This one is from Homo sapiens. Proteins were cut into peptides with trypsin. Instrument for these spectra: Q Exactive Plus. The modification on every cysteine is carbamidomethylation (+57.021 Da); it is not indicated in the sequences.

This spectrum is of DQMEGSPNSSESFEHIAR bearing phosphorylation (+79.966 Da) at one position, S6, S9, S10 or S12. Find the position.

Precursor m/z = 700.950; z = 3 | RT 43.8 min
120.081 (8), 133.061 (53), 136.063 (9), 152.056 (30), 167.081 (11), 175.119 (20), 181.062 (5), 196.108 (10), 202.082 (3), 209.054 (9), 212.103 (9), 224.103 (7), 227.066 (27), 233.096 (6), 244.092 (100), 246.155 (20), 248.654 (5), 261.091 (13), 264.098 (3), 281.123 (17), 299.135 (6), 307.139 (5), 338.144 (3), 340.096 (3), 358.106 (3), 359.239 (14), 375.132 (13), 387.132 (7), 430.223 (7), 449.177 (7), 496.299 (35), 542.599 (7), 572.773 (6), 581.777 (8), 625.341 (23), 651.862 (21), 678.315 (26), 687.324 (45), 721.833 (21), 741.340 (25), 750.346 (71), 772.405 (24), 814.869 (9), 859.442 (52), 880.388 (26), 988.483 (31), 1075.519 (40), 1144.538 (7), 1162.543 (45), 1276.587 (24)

Evidence: y12++ at 687.324, y10 at 1162.543 and y11 at 1276.587. Fits S6. Does not fit S9. Localization to S6 is in line with y12++ at 687.324, y9 at 1075.519 and y10 at 1162.543; localization to S10 is not. Judged by y12++ at 687.324, y7 at 859.442 and y10 at 1162.543, the fit is to S6 and not to S12. The site is S6, and the peptide is written DQMEGS(+79.97)PNSSESFEHIAR.

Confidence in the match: confident, 99%
Labelled peaks: y1 = 175.119, y2 = 246.155, y3 = 359.239, y4 = 496.299, y4++ = 248.654, y5 = 625.341, y6 = 772.405, y7 = 859.442, y7++ = 430.223, y8 = 988.483, y9 = 1075.519, y10 = 1162.543, y10++ = 581.777, y11 = 1276.587, y12++ = 687.324, b2 = 244.092, b3 = 375.132, y10-H2O = 1144.538, y10-H2O++ = 572.773, y12-H2O++ = 678.315, y13-H3PO4++ = 721.833, y14-H3PO4++ = 750.346, y15-H3PO4++ = 814.869, y16-H3PO4++ = 880.388, b2-NH3 = 227.066, b3-NH3 = 358.106, internal-NS = 202.082, internal-PN = 212.103, internal-ME-CO = 233.096, internal-ME = 261.091, internal-PNS-H2O = 281.123, internal-PNS = 299.135, immonium F = 120.081